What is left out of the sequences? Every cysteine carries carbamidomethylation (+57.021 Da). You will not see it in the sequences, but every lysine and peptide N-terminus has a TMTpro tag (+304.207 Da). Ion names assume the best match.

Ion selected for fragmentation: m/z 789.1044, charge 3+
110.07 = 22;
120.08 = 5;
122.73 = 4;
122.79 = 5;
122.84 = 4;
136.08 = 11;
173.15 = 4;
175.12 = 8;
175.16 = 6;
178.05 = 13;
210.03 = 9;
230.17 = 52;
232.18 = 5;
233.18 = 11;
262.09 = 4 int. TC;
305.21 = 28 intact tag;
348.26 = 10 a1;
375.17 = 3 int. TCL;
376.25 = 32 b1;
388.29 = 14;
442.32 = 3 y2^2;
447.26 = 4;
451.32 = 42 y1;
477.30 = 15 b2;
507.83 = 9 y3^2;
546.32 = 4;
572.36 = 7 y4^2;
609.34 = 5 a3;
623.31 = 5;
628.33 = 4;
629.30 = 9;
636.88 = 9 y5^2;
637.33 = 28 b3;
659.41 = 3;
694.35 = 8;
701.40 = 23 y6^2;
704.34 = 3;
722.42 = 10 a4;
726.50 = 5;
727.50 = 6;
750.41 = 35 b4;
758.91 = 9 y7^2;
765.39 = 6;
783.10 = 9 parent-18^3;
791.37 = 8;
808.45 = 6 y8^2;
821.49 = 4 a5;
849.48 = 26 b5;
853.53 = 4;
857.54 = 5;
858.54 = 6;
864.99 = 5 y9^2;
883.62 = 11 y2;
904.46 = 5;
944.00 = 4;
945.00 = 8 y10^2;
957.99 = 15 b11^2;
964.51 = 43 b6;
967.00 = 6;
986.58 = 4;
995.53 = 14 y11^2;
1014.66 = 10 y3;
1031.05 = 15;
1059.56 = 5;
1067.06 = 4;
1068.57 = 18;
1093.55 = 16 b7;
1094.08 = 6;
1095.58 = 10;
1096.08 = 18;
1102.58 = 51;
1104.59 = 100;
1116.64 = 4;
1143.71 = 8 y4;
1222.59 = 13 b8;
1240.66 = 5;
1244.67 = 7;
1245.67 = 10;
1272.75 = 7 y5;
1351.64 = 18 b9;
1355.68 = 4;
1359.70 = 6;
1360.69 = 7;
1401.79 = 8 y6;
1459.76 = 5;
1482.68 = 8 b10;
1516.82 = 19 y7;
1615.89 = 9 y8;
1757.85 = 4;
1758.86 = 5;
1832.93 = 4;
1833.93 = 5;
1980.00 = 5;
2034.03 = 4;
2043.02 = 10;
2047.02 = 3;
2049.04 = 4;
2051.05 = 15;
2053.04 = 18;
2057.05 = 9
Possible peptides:
1. ATCLVDEEEMKK, confident, 99%
Modified residues: only the fixed ones | Formula: C83[13C]21H176N18[15N]6O32S2 | Theoretical neutral mass: 2364.2851 Da | Error: +2.7 ppm | Bonds covered: 11 of 11 | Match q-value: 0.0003 | Protein match: Inter-alpha-trypsin inhibitor heavy chain H1 (Itih1, Q61702) | Neutral mass: 2364.291 Da | Order not fixed by the main ion series: none

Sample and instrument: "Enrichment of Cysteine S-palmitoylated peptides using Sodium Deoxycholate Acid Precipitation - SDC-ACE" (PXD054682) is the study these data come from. The study's record names Acyrthosiphon pisum and Mus musculus. Conditions of this sample: material: tissue membrane protein fraction (pooled TMT mix of six tissues); tmt channels: kidney, heart, brain, liver, brown adipose tissue, white adipose tissue (2 replicates each), tissue mixture; extract: SDC-ACE enriched de-palmitoylated peptides; method: TMTpro labelling, high pH RP fractionation, Orbitrap Exploris 480, HCD; fraction: high pH fraction 05. Digestion of the proteins employed trypsin. Acquired with HCD fragmentation.